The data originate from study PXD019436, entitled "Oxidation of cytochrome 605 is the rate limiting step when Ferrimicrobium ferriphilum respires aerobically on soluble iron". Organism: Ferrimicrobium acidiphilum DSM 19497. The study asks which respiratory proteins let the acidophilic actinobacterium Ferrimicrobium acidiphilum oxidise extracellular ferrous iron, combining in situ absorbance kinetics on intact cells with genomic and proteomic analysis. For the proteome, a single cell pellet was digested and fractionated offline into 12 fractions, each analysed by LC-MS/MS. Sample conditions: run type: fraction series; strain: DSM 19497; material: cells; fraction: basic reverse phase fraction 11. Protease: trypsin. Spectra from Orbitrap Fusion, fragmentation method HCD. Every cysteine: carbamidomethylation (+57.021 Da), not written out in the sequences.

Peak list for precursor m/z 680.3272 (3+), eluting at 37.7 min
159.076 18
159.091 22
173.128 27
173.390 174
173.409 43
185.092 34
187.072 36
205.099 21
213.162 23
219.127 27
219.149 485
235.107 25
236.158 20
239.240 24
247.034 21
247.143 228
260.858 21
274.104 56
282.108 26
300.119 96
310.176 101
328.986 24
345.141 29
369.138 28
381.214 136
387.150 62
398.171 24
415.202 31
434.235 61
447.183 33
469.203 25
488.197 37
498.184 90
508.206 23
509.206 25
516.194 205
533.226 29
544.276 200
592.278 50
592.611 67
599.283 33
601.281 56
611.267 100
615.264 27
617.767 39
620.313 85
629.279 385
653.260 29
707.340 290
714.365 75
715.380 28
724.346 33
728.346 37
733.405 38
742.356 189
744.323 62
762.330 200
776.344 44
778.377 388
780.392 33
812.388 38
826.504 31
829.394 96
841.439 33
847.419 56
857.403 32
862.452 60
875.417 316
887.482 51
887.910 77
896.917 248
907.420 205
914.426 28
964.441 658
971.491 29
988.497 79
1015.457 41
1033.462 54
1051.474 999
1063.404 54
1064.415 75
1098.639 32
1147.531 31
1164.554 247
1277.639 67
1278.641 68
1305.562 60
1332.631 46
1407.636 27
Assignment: VFPSDSELLSGEAYYAYK
Assignment confidence: 99%
Mods: none
Chemical formula: C95H135N19O31
Theoretical neutral mass: 2037.9571 Da
Precursor error: +1.3 ppm
Share of listed intensity explained: 72%
Protein's organism: Ferrimicrobium acidiphilum
Measured neutral mass: 2037.960 Da
Residues whose order the peaks leave open: V1-F2, P3-E7, Y17-K18
Ion assignments: 159.076 [int(GE-CO)], 185.092 [int(PS)], 187.072 [int(GE)], 219.149 [a2], 235.107 [int(AY)], 247.143 [b2], 274.104 [int(SGE)], 282.108 [int(PSD-H2O)], 300.119 [int(PSD)], 310.176 [y2], 345.141 [int(SGEA)], 381.214 [y3], 387.150 [int(PSDS)], 398.171 [int(AYY)], 516.194 [int(PSDSE)], 544.276 [y4], 629.279 [int(PSDSEL)], 707.340 [y5], 744.323 [b7-H2O], 762.330 [b7], 778.377 [y6], 847.419 [a8], 857.403 [b8-H2O], 875.417 [b8], 887.910 [y16-H2O++], 896.917 [y16++], 907.420 [y7], 964.441 [y8], 988.497 [b9], 1033.462 [y9-H2O], 1051.474 [y9], 1147.531 [y10-NH3], 1164.554 [y10], 1277.639 [y11], 1278.641 [y11 13C], 1332.631 [b13]